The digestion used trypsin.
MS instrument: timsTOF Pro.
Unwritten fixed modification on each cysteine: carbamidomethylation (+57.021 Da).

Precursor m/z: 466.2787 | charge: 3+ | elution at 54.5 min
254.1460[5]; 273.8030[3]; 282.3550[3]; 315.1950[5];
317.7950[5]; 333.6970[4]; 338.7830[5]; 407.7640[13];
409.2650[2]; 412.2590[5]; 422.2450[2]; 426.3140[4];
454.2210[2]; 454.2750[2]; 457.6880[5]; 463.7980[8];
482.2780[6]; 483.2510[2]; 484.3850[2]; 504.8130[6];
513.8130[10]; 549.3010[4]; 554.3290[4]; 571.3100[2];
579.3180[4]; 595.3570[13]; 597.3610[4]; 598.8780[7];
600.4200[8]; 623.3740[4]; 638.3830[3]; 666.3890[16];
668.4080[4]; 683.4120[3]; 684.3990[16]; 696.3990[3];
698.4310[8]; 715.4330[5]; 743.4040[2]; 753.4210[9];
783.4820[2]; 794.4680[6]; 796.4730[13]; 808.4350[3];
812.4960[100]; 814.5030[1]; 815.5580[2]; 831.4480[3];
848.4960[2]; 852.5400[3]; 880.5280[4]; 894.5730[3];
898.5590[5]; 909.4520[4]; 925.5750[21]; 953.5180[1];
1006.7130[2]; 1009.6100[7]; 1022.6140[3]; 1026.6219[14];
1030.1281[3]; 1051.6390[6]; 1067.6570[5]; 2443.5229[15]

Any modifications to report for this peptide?
No, none.

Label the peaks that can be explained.
600.4200 y5
715.4330 y6
812.4960 y7
925.5750 y8
1026.6219 y9
513.8130 y9 2+
598.8780 y11 2+
953.5180 b9
698.4310 y6-NH3
794.4680 y7-H2O
1009.6100 y9-NH3
504.8130 y9-H2O 2+
454.2210 b5-H2O
595.3570 int(PDRLI)
666.3890 int(PDRLIA)

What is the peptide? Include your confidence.
EAGLTIPDRLIAK, 99%

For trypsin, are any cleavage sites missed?
Yes; the enzyme missed 1, after R9.